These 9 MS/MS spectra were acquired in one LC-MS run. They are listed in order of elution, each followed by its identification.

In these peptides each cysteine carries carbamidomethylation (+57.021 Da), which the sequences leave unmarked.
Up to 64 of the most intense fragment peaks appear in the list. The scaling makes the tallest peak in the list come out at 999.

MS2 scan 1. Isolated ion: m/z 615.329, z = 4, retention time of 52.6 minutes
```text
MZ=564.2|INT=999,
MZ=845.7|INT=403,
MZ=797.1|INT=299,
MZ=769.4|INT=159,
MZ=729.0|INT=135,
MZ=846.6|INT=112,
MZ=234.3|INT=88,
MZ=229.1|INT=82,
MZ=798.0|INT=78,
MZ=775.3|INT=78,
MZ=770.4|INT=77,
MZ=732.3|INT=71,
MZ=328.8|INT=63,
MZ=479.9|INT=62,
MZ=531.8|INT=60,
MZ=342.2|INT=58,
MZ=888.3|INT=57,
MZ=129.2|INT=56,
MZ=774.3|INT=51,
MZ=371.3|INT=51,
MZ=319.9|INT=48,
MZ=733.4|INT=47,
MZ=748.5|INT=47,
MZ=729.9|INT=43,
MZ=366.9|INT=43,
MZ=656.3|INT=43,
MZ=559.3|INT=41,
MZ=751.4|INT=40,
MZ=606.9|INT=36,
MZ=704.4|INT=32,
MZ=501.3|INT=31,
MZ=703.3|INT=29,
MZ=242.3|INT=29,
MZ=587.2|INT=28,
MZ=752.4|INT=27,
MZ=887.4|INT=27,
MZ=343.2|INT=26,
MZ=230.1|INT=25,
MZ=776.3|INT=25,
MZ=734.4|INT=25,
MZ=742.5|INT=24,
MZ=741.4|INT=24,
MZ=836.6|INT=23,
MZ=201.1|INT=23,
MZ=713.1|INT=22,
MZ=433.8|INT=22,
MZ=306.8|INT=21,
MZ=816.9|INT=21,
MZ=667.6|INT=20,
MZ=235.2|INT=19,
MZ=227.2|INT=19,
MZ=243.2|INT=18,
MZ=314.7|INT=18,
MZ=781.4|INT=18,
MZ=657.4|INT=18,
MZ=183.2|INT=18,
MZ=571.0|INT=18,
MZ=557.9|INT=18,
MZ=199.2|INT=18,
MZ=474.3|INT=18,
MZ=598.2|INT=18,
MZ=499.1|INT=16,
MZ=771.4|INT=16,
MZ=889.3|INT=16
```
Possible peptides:
1) LKESTPIPPAAENKLHPASGADSK: 0.99
Peaks accounted for: {"564.2": "y6+", "845.7": "y17++", "797.1": "y16++", "769.4": "b7+", "234.3": "y2+", "770.4": "b7+ M+1", "732.3": "y8+", "371.3": "b3+", "748.5": "y15++", "656.3": "b6+", "559.3": "b5+", "751.4": "b7-H2O+", "242.3": "b2+", "657.4": "b6+ M+1"}

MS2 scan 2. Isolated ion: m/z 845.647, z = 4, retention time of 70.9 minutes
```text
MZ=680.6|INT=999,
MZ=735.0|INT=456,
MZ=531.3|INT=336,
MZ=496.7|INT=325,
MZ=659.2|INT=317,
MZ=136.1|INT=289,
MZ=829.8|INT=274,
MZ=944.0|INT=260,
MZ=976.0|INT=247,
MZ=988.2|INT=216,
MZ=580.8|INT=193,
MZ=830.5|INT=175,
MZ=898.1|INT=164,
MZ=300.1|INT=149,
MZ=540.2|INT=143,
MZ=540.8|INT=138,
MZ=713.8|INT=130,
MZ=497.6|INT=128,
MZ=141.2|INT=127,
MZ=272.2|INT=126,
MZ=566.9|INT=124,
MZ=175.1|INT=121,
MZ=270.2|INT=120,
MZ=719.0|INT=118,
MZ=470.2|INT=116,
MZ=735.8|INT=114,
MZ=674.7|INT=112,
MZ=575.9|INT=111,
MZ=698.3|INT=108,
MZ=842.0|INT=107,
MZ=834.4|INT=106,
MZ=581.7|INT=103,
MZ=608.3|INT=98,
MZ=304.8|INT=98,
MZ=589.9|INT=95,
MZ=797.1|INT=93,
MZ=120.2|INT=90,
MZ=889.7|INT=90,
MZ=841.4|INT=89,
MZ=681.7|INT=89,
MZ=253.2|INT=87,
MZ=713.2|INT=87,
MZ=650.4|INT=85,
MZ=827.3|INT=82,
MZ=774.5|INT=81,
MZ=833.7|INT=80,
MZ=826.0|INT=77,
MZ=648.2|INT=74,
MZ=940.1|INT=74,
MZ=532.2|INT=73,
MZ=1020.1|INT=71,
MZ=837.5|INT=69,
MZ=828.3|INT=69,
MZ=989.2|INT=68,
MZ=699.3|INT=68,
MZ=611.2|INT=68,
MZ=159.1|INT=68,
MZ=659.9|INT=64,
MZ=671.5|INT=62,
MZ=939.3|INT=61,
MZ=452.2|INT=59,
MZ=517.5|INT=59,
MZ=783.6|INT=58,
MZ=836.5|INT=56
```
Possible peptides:
1) LRPEDSFM(ox)SVYPM(ox)QTEHHQTPLDYNRR: 0.99
Peaks accounted for: {"680.6": "y16+++", "735.0": "y17+++", "496.7": "b8++", "136.1": "Y immonium", "898.1": "y14++", "540.2": "b9++", "175.1": "y1+", "270.2": "b2+", "719.0": "y11++", "698.3": "b6+", "608.3": "y4+", "304.8": "y4++", "589.9": "b10++", "120.2": "F immonium", "841.4": "prec-H2O++++", "253.2": "b2-NH3+", "650.4": "y10++", "648.2": "y15+++", "1020.1": "y16++", "611.2": "b5+", "671.5": "b11++", "783.6": "y12++", "836.5": "y6+"}

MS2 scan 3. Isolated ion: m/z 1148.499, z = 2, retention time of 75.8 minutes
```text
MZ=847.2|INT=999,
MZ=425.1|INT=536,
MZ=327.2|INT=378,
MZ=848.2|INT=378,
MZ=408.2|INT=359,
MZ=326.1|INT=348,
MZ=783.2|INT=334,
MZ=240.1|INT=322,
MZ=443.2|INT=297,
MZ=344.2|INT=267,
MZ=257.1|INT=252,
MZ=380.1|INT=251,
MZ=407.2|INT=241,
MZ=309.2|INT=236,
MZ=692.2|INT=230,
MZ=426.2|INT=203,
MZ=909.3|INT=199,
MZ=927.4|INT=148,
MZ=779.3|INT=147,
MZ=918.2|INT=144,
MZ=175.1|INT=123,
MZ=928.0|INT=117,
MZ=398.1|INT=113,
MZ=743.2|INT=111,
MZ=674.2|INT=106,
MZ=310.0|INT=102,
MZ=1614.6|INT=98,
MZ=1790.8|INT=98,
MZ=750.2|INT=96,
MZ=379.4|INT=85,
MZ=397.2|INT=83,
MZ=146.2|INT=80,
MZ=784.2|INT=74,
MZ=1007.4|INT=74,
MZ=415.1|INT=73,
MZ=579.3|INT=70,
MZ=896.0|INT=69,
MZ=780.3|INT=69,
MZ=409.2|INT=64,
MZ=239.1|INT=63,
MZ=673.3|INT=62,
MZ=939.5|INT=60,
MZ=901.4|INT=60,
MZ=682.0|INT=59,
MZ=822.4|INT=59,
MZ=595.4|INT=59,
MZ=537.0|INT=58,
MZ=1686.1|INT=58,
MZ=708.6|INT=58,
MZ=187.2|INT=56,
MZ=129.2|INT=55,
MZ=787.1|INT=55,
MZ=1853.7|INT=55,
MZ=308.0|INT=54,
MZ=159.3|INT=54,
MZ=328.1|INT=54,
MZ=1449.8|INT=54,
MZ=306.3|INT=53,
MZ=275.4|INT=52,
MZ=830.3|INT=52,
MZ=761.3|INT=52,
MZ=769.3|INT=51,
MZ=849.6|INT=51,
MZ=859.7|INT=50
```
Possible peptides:
1) QQSVPAASSYDSPMPPSM(ox)EDR: 0.90
Peaks accounted for: {"847.2": "y7+", "425.1": "b4-H2O+", "327.2": "b3-NH3+", "848.2": "y7+ M+1", "326.1": "b3-H2O+", "240.1": "b2-NH3+", "443.2": "b4+", "344.2": "b3+", "257.1": "b2+", "927.4": "y17++", "175.1": "y1+", "1614.6": "y14+", "750.2": "y6+", "415.1": "a4+", "239.1": "b2-H2O+", "1853.7": "y17+", "1449.8": "b14+", "830.3": "y7-NH3+", "769.3": "b8+"}

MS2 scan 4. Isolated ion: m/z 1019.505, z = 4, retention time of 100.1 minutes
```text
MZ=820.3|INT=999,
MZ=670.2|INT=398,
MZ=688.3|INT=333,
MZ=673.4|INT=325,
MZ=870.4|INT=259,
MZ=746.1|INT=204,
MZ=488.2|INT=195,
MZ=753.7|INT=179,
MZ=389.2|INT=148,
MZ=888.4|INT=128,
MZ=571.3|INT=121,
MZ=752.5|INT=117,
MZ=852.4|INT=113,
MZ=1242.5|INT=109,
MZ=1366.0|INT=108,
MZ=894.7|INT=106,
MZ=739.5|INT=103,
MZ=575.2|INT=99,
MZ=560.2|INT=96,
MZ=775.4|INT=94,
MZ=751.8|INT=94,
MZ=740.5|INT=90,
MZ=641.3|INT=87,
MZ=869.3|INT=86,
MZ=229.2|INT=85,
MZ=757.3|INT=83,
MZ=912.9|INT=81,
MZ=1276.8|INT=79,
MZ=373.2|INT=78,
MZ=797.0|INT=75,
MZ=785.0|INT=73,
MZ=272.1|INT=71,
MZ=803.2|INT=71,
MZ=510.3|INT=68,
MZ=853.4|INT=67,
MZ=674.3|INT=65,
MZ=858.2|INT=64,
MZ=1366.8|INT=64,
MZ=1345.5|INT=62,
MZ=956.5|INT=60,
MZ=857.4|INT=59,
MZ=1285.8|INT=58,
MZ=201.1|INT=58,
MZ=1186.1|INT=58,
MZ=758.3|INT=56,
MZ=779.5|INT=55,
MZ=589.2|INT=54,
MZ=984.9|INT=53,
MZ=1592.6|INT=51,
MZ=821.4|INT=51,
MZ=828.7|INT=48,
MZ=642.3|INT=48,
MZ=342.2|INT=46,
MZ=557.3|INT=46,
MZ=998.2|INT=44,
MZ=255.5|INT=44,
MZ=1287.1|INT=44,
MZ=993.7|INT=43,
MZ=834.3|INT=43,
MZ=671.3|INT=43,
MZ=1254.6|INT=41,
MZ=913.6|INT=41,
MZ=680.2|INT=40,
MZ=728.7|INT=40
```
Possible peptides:
1) EVLPASPRPDQSRPTGVPTPTSVLSCPSYEEVMHTPR: 0.99
Peaks accounted for: {"673.4": "y11++", "753.7": "y12++", "852.4": "y7-NH3+", "1242.5": "b24++", "1366.0": "b26++", "894.7": "b17++", "641.3": "y5+", "869.3": "y7+", "229.2": "b2+", "373.2": "y3+", "797.0": "y13++", "272.1": "y2+", "1345.5": "y11+", "1285.8": "b25++", "201.1": "a2+", "1592.6": "y13+", "642.3": "y5+ M+1", "342.2": "b3+", "993.7": "b19++"}

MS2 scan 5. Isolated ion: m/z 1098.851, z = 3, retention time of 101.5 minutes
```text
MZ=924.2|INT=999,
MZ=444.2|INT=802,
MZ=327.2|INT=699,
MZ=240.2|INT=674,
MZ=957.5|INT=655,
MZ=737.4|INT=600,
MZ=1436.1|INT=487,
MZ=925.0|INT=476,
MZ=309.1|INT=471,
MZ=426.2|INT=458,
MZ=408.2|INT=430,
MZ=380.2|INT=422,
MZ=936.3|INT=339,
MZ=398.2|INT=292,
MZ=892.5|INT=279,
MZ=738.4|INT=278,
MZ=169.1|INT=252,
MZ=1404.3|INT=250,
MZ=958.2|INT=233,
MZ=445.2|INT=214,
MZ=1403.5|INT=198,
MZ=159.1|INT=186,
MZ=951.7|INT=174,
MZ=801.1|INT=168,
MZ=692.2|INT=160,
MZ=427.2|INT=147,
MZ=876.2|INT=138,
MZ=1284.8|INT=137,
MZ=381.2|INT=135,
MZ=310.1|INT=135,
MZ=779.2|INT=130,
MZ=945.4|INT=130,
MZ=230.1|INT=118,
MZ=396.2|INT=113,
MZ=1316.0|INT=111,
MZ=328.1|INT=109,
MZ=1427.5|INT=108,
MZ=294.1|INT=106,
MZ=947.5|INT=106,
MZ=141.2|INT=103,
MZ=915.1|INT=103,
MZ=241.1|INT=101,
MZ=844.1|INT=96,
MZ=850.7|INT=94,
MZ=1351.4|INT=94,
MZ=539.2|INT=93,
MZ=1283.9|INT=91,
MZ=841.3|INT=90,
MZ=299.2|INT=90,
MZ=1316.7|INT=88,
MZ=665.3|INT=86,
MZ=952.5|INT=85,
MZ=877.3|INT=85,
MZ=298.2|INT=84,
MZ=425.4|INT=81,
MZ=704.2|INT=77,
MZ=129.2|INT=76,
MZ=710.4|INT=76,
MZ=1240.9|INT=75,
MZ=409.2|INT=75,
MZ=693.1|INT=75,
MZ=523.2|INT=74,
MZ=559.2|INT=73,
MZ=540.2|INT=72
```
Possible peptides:
1) (pyro)-QQSVPAASSYDSPM(ox)PPSM(ox)EDRAPLPPVPAEK: 0.90
Peaks accounted for: {"924.2": "y17++", "444.2": "y4+", "327.2": "b3+", "240.2": "b2+", "957.5": "y27+++", "737.4": "y7+", "309.1": "b3-H2O+", "426.2": "b4+", "408.2": "b4-H2O+", "398.2": "a4+", "738.4": "y7+ M+1", "445.2": "y4+ M+1", "1316.0": "y24++", "947.5": "y9+", "915.1": "y17-H2O++", "1351.4": "y25++", "299.2": "a3+", "665.3": "b7+", "129.2": "y1-H2O+", "523.2": "b5+", "559.2": "b11++"}

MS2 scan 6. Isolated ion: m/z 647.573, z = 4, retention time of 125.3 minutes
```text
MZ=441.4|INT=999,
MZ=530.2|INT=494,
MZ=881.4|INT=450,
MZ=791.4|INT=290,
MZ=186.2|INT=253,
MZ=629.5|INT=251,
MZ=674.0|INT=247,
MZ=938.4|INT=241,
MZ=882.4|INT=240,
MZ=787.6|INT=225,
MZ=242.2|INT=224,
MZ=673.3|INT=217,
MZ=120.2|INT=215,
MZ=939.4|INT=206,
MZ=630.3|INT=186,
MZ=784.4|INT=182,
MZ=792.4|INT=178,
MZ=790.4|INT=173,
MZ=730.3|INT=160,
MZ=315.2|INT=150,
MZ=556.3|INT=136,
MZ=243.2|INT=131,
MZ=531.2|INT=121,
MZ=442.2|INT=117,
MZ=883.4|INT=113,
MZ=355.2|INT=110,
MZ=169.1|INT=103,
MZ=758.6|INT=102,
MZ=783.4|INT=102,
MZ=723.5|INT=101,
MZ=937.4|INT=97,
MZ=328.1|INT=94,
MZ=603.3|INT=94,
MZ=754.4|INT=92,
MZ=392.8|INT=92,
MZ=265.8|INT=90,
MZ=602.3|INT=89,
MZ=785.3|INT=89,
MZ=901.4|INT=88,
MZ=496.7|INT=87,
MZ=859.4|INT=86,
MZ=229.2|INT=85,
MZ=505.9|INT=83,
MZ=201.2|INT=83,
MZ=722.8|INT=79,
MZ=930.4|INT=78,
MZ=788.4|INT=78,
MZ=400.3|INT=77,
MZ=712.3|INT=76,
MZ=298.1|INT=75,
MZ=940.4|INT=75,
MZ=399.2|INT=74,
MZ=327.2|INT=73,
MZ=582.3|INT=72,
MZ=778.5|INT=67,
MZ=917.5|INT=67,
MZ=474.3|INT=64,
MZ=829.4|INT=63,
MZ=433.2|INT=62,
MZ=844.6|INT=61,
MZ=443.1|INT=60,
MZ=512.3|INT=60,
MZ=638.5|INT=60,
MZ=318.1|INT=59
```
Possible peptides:
1) GQEPGLTAFLEVSFTEPPGDDKPR: 0.99
Peaks accounted for: {"441.4": "y8++", "881.4": "y8+", "186.2": "b2+", "882.4": "y8+ M+1", "787.6": "y14++", "673.3": "y12++", "120.2": "F immonium", "784.4": "y7+", "315.2": "b3+", "556.3": "y10++", "169.1": "b2-NH3+", "758.6": "y21+++", "754.4": "b8+", "392.8": "y7++", "785.3": "y7+ M+1", "901.4": "b9+", "505.9": "y9++", "722.8": "y13++", "400.3": "y3+", "298.1": "b3-NH3+", "582.3": "b6+", "778.5": "y14-H2O++", "917.5": "y16++"}

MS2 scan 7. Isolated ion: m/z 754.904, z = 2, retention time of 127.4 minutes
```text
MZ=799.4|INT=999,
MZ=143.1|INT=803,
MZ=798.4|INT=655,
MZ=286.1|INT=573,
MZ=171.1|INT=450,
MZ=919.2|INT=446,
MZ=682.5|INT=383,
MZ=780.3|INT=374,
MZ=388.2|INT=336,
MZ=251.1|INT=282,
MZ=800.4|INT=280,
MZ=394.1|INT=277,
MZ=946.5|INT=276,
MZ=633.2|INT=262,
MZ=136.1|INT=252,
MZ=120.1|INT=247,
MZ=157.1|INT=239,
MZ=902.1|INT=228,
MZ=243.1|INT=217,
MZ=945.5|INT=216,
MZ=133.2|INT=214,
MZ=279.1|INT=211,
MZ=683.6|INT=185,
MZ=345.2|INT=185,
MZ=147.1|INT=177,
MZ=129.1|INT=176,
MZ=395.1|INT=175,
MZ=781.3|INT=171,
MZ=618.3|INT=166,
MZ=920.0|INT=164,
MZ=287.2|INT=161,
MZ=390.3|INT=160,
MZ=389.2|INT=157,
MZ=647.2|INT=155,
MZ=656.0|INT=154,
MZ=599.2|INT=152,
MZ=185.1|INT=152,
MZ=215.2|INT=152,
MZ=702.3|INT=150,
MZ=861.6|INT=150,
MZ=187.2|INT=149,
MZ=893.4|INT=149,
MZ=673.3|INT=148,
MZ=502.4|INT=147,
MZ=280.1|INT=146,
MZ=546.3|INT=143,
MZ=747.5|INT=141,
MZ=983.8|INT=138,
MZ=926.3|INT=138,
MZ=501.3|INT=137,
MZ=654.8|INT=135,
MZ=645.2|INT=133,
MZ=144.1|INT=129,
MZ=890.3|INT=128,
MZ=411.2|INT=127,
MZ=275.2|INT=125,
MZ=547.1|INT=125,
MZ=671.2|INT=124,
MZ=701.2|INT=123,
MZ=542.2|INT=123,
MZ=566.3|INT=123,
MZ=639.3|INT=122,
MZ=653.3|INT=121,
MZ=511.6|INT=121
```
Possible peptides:
1) GIDYDFPSLILQK: 0.99
Peaks accounted for: {"143.1": "a2+", "798.4": "y7+", "286.1": "b3+", "171.1": "b2+", "388.2": "y3+", "136.1": "Y immonium", "120.1": "F immonium", "945.5": "y8+", "147.1": "y1+", "129.1": "y1-H2O+", "546.3": "b5-H2O+", "501.3": "y4+", "275.2": "y2+"}

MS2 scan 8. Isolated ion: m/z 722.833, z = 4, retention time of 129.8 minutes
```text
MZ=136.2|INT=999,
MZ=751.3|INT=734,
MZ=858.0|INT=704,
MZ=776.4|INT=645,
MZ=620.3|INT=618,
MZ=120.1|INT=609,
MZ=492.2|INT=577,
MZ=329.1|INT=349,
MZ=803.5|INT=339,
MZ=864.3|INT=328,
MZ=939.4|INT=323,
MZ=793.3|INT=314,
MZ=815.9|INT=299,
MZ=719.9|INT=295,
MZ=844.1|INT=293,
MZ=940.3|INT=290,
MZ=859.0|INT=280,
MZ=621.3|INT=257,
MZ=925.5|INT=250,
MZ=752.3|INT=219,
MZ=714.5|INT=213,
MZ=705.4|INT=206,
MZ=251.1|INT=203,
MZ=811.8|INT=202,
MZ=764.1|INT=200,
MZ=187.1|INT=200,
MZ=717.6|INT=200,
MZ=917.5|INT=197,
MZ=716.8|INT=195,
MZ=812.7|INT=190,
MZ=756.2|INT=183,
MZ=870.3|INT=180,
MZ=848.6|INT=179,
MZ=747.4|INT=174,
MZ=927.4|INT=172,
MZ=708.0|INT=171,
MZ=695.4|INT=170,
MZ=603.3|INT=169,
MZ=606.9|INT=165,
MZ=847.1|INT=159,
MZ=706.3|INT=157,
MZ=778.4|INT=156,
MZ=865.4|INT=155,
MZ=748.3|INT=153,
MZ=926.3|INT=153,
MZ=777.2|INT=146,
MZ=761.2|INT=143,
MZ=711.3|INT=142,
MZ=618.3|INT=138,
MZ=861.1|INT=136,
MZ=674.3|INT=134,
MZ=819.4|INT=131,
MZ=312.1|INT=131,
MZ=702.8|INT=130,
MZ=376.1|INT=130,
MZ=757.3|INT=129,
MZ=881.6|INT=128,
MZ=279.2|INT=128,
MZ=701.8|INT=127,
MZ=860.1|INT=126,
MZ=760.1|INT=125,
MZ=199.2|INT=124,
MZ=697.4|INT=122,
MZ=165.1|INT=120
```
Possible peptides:
1) IHCETDEKDFYLYYFLMQYPGR: 0.98
Peaks accounted for: {"136.2": "Y immonium", "751.3": "y6+", "858.0": "b13++", "776.4": "b12++", "620.3": "y5+", "120.1": "F immonium", "492.2": "y4+", "329.1": "y3+", "864.3": "y7+", "939.4": "b14++", "719.9": "b11++", "621.3": "y5+ M+1", "752.3": "y6+ M+1", "251.1": "b2+", "756.2": "b6+", "865.4": "y7+ M+1", "376.1": "y6++", "165.1": "y3++"}

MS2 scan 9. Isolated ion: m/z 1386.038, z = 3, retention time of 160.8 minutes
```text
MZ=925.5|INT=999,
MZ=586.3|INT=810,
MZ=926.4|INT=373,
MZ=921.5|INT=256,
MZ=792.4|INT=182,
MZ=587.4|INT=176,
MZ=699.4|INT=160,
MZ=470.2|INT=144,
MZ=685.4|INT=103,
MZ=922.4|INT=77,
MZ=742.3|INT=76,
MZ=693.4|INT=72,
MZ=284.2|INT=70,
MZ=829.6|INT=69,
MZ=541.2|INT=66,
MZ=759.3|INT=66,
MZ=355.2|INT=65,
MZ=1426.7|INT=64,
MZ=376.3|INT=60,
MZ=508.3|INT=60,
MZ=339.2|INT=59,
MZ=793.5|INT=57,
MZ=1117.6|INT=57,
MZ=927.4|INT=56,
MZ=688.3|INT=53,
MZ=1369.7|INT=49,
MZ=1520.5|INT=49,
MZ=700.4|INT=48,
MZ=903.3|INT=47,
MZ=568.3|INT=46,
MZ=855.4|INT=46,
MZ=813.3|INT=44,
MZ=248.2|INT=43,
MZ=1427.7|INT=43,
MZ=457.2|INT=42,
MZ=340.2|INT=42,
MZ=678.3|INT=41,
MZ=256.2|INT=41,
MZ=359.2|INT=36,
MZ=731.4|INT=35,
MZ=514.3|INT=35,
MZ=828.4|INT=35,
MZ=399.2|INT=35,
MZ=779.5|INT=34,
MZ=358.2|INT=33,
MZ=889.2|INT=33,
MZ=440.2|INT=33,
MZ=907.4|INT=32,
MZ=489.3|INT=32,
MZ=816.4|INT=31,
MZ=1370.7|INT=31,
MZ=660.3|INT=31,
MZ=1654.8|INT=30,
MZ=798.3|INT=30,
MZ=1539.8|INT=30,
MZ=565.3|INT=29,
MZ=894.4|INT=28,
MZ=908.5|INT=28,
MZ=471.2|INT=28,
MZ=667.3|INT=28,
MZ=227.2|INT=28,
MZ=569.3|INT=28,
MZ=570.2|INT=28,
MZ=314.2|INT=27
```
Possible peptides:
1) GLSHLGQVEPVPWADAFAGPEDDLDLGPFSLPELPLQTK: 0.99
Peaks accounted for: {"925.5": "y8+", "586.3": "y5+", "926.4": "y8+ M+1", "921.5": "b9+", "792.4": "b8+", "587.4": "y5+ M+1", "699.4": "y6+", "685.4": "y12++", "922.4": "b9+ M+1", "693.4": "b7+", "829.6": "b16++", "1426.7": "y13+", "376.3": "y3+", "508.3": "b5+", "793.5": "b8+ M+1", "1117.6": "b11+", "1520.5": "y28++", "700.4": "y6+ M+1", "568.3": "y5-H2O+", "248.2": "y2+", "1427.7": "y13+ M+1", "359.2": "y3-NH3+", "828.4": "y7+", "358.2": "y3-H2O+", "907.4": "y8-H2O+", "489.3": "y4+", "1654.8": "y15+", "1539.8": "y14+", "565.3": "b6+"}

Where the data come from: The protein sample was treated with trypsin for digestion. Acquired with HCD fragmentation. Fragment masses are of low resolution, good to about 0.5 m/z.